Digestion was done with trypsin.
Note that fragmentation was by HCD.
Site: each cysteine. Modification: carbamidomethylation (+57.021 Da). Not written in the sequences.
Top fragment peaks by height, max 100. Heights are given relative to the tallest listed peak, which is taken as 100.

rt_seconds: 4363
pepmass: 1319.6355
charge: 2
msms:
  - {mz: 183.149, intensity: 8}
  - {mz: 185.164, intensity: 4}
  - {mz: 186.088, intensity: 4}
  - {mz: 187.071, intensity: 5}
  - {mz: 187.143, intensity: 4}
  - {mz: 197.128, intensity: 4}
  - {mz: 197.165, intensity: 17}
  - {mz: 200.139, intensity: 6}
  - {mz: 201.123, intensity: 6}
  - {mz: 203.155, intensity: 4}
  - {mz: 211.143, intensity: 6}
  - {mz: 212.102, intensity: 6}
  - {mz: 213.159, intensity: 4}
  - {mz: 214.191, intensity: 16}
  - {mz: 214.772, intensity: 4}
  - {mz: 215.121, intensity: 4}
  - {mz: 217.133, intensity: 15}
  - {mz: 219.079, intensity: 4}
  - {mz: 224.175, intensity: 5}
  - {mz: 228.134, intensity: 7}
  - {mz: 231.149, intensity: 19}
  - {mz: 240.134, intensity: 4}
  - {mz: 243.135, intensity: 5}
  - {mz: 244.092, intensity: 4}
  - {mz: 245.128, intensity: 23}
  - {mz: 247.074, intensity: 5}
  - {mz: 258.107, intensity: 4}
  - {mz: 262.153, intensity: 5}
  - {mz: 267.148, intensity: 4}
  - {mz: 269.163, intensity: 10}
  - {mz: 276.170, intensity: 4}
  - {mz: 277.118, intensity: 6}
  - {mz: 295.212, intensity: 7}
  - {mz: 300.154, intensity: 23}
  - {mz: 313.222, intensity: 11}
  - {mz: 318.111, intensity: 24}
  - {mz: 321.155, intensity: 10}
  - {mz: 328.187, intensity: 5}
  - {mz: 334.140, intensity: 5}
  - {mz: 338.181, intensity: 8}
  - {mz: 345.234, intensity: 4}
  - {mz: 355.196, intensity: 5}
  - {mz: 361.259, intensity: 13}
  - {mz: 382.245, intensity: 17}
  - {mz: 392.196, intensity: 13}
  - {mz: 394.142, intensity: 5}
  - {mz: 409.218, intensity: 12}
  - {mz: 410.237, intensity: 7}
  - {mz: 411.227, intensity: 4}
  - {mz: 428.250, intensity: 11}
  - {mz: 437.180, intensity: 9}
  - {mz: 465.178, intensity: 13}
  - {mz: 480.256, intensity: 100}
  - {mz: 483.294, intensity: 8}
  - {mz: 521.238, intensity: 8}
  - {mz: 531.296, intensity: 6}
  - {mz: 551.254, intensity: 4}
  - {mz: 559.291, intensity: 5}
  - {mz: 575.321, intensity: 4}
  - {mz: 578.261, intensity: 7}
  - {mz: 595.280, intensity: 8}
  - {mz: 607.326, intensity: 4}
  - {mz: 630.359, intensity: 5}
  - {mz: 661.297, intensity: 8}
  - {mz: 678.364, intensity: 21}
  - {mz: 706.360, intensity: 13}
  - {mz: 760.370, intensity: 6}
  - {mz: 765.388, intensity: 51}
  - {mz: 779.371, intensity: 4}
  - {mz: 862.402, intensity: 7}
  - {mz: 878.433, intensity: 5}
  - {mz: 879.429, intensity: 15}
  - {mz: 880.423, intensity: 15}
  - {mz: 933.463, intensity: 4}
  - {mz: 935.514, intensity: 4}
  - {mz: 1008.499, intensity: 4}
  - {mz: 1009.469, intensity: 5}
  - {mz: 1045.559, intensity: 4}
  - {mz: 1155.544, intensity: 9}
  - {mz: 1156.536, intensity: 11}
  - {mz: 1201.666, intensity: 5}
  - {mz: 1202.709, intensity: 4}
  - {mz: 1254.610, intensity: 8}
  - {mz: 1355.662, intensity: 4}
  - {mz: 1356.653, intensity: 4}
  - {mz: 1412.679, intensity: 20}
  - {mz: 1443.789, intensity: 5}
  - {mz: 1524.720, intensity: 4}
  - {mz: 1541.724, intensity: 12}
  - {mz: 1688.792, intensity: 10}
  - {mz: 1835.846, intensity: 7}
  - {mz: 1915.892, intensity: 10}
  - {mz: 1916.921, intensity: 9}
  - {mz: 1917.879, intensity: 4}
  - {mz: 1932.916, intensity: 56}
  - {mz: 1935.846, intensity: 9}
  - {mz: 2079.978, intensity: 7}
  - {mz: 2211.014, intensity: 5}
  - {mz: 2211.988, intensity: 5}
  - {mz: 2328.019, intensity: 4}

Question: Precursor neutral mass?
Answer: Neutral mass: 2637.256 Da; formula: (m/z − 1.00728) × 2.

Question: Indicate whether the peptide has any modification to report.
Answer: None.

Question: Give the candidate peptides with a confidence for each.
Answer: KIADMFPFFEGTVFENGIDAAYR (0.99)

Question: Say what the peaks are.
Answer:
y2: 338.181
y3: 409.218
y4: 480.256
y5: 595.280
y7: 765.388
y8: 879.429
y10: 1155.544
y11: 1254.610
y12: 1355.662
y13: 1412.679
y14: 1541.724
y15: 1688.792
y16: 1835.846
y17: 1932.916
y18: 2079.978
y19: 2211.014
b3: 313.222
b4: 428.250
b5: 559.291
b6: 706.360
b15²⁺: 880.423
y2-NH3: 321.155
y3-NH3: 392.196
y5-NH3: 578.261
y8-NH3: 862.402
y17-NH3: 1915.892
b2-H2O: 224.175
b3-H2O: 295.212
b4-H2O: 410.237
b4-NH3: 411.227
a2: 214.191
a5: 531.296
a6: 678.364
internal-AD: 187.071
internal-TV: 201.123
internal-FP-CO: 217.133
internal-DM-CO: 219.079
internal-EN: 244.092
internal-FP: 245.128
internal-DM: 247.074
internal-DAA: 258.107
internal-FE: 277.118
internal-IAD: 300.154
internal-ADM: 318.111
internal-FEG: 334.140
internal-DMF: 394.142
internal-ADMF: 465.178
internal-PFFE: 521.238